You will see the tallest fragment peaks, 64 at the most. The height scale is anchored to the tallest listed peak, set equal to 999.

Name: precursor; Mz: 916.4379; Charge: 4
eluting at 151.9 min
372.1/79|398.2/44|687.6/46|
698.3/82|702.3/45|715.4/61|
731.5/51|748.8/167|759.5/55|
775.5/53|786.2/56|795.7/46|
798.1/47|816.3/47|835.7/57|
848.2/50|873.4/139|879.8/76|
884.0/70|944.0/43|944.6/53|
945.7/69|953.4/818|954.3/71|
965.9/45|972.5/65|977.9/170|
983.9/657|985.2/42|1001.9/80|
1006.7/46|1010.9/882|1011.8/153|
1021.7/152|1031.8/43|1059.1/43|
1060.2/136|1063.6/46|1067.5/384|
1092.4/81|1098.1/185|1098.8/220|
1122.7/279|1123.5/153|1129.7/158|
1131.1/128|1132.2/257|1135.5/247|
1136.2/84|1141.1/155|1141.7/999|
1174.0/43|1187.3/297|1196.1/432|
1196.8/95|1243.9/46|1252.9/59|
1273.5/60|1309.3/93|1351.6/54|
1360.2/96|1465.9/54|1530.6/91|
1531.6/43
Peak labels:
mz,ion
953.4,y17++
1010.9,y18++
1067.5,y19++
1196.1,y21++
1309.3,y23++
873.4,y23+++
1360.2,y24++
983.9,y26+++
1098.1,y29+++
1141.1,y30+++
372.1,b3+
715.4,b6+
816.3,b7+
1273.5,b11+
1530.6,b13+
985.2,b17++
1129.7,y10-NH3+
698.3,b6-NH3+
1531.6,b13+ isotope
Rank 1: NQEDDLTETNLEQIDPIFGSKEDFESLLHSAK (near certain)
Calculated monoisotopic mass: 3661.7271 Da | Precursor error: -1.3 ppm | Backbone bonds with an ion: 11 of 31 | Precursor neutral mass: 3661.722 Da

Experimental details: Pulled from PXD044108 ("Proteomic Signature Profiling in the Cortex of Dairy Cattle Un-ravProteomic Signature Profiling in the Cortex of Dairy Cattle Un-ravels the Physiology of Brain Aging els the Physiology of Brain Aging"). Sample from Bos taurus. Sample details: material: brain cortex; health: healthy; treatment: adult (7-12 years). For digestion, trypsin was used. Which instrument and fragmentation? LTQ Orbitrap and CID. Fragment masses are of low resolution, good to about 0.5 m/z.